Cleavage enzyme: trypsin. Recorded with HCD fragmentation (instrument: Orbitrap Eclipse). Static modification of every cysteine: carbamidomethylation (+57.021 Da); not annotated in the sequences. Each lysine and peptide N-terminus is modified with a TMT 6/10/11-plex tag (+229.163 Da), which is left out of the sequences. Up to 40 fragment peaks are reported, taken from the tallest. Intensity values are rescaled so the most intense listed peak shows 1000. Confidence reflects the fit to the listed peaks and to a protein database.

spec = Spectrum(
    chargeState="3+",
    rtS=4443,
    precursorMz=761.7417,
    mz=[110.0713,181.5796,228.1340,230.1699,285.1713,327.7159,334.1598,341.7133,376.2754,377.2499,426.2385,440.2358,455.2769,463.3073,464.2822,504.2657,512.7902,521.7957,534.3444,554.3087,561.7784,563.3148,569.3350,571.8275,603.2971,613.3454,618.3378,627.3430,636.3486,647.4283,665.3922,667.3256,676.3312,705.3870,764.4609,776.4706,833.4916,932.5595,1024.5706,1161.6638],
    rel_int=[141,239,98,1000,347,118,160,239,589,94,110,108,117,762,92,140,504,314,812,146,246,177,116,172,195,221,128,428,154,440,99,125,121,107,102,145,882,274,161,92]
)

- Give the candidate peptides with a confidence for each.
  - NRS(+79.97)IVQDTQVGELASK, 99%

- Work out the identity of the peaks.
  228.1340 is internal VQ | 230.1699 is tag ion | 285.1713 is b3-H3PO4++ | 334.1598 is b3++ | 341.7133 is b4-H3PO4++ | 376.2754 is y1+ | 440.2358 is b5++ | 455.2769 is b6-H3PO4++ | 463.3073 is y2+ | 504.2657 is b6++ | 512.7902 is b7-H3PO4++ | 534.3444 is y3+ | 561.7784 is b7++ | 563.3148 is b8-H3PO4++ | 569.3350 is b3-H3PO4+ | 603.2971 is b8-H2O++ | 627.3430 is b9-H3PO4++ | 647.4283 is y4+ | 676.3312 is b9++ | 705.3870 is b11-H3PO4++ | 776.4706 is y5+ | 833.4916 is y6+ | 932.5595 is y7+ | 1024.5706 is b7-H3PO4+ | 1161.6638 is y9+

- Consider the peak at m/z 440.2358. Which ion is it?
  The peak at m/z 440.2358 belongs to b5++, i.e. the first 5 residues (NRSIV), charge 2+.

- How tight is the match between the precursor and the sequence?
  The computed m/z is 761.7419; the error is therefore -0.2 ppm.